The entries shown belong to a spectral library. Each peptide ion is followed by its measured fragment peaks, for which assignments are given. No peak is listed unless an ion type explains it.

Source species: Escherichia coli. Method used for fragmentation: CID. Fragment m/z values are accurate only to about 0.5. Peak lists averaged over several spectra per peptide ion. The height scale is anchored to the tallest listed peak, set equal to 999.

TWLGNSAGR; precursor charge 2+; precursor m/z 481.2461
260.1:133 "a2";
288.2:471 "b2";
303.2:25 "y3";
390.3:32 "y4";
401.2:121 "b3";
402.2:27 "b3+i";
430.3:46 "a4";
472.0:87 "p-H2O^2";
504.2:44 "y5";
561.2:545 "y6";
562.2:103 "y6+i";
657.4:28 "y7-NH3";
674.3:999 "y7";
675.4:238 "y7+i"
Est. probability: 0.99

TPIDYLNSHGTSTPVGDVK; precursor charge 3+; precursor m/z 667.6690
246.3:101 "y2";
427.3:49 "b4";
521.2:53 "b9^2";
549.3:88 "y11^2";
593.0:40 "y12^2";
600.5:51 "b11^2";
614.3:197 "y6";
615.3:46 "y6+i";
628.3:174 "y18-H2O^3 or y18-NH3^3";
634.2:686 "y18^3";
641.0:105 "y13-H2O^2";
706.3:155 "y14^2";
788.0:430 "y15^2";
792.5:96 "b15^2";
802.4:103 "y8";
803.5:48 "y8+i";
845.6:999 "y16^2";
869.5:133 "b17-H2O^2";
878.6:265 "b17^2";
902.2:667 "y17^2";
904.4:65 "b8";
960.5:152 "y10";
961.5:83 "y10+i"
Est. probability: 0.99

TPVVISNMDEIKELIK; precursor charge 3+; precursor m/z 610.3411
199.0:25 "b2";
280.2:37 "b3-H2O";
298.2:122 "b3";
372.3:28 "y6^2";
397.4:75 "b4";
484.4:21 "y4-H2O";
494.5:29 "y8^2";
502.3:33 "y4";
510.3:40 "b5";
576.9:486 "y15^3";
597.4:25 "b6";
630.4:27 "y5";
660.5:399 "y11^2";
717.0:999 "y12^2";
728.9:23 "b13^2";
766.5:828 "y13^2";
816.1:749 "y14^2";
864.7:54 "y15^2";
872.4:35 "y7";
987.7:36 "y8";
988.7:15 "y8+i"
Est. probability: 0.99

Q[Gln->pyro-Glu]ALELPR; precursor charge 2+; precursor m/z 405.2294
175.1:144 "y1";
183.1:55 "b2";
272.2:608 "y2";
296.2:241 "b3";
314.3:110 "y5^2";
385.2:999 "y3";
386.2:136 "y3+i";
395.9:310 "p-H2O^2";
496.3:33 "y4-H2O";
514.3:294 "y4";
515.4:50 "y4+i";
538.2:552 "b5"
Est. probability: 0.99

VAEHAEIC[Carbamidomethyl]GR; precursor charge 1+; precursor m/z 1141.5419
505.3:244 "y4";
506.2:29 "y4+i";
508.2:148 "b5";
637.2:259 "b6";
638.3:51 "b6+i";
722.3:84 "a7";
732.3:37 "b7-H2O";
750.3:339 "b7";
751.3:103 "b7+i";
842.3:999 "y7";
843.3:222 "y7+i";
910.3:140 "b8";
967.3:114 "b9";
968.3:38 "b9+i";
1123.4:145 "p-H2O";
1124.4:247 "p-NH3"
Est. probability: 0.99

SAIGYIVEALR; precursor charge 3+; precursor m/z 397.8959
159.1:33 "b2";
175.2:54 "y1";
272.2:29 "b3";
288.2:59 "y2";
294.3:333 "y5^2";
352.8:477 "b7^2";
359.3:259 "y3";
470.3:35 "y4-H2O";
488.3:999 "y4";
489.3:128 "y4+i";
492.2:237 "b5";
493.2:37 "b5+i";
517.4:419 "y9^2";
587.3:265 "y5 or b6-H2O";
605.3:599 "b6";
606.4:110 "b6+i";
686.4:26 "b7-H2O";
704.4:94 "b7";
833.5:25 "b8"
Est. probability: 0.99